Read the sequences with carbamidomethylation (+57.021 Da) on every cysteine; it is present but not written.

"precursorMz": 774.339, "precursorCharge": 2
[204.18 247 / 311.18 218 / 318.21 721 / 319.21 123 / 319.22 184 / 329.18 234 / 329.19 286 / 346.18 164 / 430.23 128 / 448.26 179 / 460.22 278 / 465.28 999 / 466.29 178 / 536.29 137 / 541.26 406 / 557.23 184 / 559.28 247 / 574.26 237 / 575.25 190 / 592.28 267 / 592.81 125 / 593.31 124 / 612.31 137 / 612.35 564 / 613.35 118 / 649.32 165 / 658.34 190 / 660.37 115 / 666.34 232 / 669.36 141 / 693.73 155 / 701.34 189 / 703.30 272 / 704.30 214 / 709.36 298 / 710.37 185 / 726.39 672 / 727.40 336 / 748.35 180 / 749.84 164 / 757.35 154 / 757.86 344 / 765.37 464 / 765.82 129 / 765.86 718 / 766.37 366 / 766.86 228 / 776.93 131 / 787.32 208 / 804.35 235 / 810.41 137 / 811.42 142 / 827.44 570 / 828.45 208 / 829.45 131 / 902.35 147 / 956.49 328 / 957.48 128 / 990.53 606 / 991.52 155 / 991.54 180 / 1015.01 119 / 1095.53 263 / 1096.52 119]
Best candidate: ESFNNETNFFNGK, high
Molecular formula: C68H94N18O24 | Share of listed intensity explained: 49% | Backbone bonds with an ion: 9 of 12 | Source protein: NPC intracellular sterol transporter 1-related protein 1 (NCR1, Q12200) | Taxon: Saccharomyces cerevisiae | Order not shown by the fragments: E1-S2, G12-K13
Labelled peaks:
204.18  y2
318.21  y3
346.18  b3-18
448.26  y4-17
460.22  b4-18
465.28  y4
466.29  y4 iso1
574.26  b5-18
592.28  b5
592.81  y10^2
612.35  y5
613.35  y5 iso1
666.34  y11^2
703.30  b6-18
709.36  y6-17
726.39  y6
727.40  y6 iso1
765.37  parent-18^2
804.35  b7-18
810.41  y7-17
827.44  y7
828.45  y7 iso1
956.49  y8
957.48  y8 iso1

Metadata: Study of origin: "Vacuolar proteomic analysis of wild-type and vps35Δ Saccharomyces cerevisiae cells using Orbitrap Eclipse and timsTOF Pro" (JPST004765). Sampled organism(s): Saccharomyces cerevisiae. Sample details: strain: BY4741; material: isolated vacuoles; genotype: vps35 deletion; time: stationary phase. The digest was prepared with trypsin. Expect fragment mass errors of up to 0.5 m/z.